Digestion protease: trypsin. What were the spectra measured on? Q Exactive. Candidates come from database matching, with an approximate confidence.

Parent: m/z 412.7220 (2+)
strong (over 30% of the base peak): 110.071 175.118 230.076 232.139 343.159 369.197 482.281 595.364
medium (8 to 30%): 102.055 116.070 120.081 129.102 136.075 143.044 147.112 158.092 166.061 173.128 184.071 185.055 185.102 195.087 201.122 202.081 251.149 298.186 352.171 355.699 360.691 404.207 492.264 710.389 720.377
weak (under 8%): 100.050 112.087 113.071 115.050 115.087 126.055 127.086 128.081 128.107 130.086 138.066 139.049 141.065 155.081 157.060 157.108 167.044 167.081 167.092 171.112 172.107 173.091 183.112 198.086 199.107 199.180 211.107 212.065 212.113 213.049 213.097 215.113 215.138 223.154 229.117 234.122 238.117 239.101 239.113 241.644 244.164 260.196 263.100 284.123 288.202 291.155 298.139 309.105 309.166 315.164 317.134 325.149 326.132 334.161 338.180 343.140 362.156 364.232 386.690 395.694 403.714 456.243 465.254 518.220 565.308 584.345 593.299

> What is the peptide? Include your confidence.
NDLIHGR, near certain, 99%

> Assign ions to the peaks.
110.071: H immonium
112.087: R-NH3 immonium
157.108: y1-H2O
158.092: y1-NH3
167.092: HG-CO internal
175.118: y1
195.087: HG internal
201.122: DL-CO internal
202.081: a2
212.065: b2-H2O
213.049: b2-NH3
215.113: y2-NH3
223.154: IH-CO internal
229.117: DL internal
230.076: b2
232.139: y2
241.644: y4²⁺
251.149: IH internal
298.186: y5²⁺
315.164: a3
325.149: b3-H2O
326.132: b3-NH3
343.159: b3
352.171: y3-NH3
355.699: y6²⁺
364.232: LIH internal
369.197: y3
403.714: precursor-H2O²⁺
404.207: precursor-NH3²⁺
456.243: b4
465.254: y4-NH3
482.281: y4
565.308: a5
593.299: b5
595.364: y5
710.389: y6